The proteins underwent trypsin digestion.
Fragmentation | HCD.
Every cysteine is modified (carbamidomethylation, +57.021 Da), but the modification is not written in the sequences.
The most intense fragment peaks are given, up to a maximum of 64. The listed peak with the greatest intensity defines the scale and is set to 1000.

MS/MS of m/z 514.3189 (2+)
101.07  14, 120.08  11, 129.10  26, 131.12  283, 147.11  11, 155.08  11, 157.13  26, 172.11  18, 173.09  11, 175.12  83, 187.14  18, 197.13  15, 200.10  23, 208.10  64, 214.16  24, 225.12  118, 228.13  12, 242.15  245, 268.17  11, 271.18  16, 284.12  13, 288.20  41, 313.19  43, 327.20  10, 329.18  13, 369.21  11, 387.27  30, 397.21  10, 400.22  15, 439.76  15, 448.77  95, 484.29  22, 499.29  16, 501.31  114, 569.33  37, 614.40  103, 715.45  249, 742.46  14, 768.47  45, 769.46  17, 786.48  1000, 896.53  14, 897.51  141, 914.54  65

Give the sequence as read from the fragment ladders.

A precursor at m/z 514.3189 with charge 2+ means a neutral mass of 1026.623 Da.

Beginning at water plus a proton (19.018), read the y ions from the C-terminus:
y1 175.12: +156.10 = R
y2 288.20: +113.08 = L/I
y3 387.27: +99.07 = V
y4 501.31: +114.04 = N
y5 614.40: +113.09 = L/I
y6 715.45: +101.05 = T
y7 786.48: +71.03 = A
y8 914.54: +128.06 = Q
Spacing between the final y ion and MH+: 113.09 = L/I

With a proton (1.007) as the starting point, the b ladder from the N-terminus reads:
b2 242.15: +241.14 = maybe L/I + Q; order not shown
b3 313.19: +71.04 = A

The peptide LQATLNVLR is the match, with a theoretical mass of 1026.619 Da. Note that the steps do not separate L from I.

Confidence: confident
Peaks accounted for:
- imm(Q), 101.07
- int AT-H2O, 155.08
- int QA-CO, 172.11
- int AT, 173.09
- y1, 175.12
- int QA, 200.10
- a2, 214.16
- b2-NH3, 225.12
- int LN, 228.13
- b2, 242.15
- y2-NH3, 271.18
- y2, 288.20
- b3, 313.19
- int LNV, 327.20
- int TLN, 329.18
- y3, 387.27
- b4-NH3, 397.21
- int ATLN, 400.22
- y8-H2O++, 448.77
- y4-NH3, 484.29
- y4, 501.31
- y5, 614.40
- y6, 715.45
- y7-H2O, 768.47
- y7-NH3, 769.46
- y7, 786.48
- y8-H2O, 896.53
- y8-NH3, 897.51
- y8, 914.54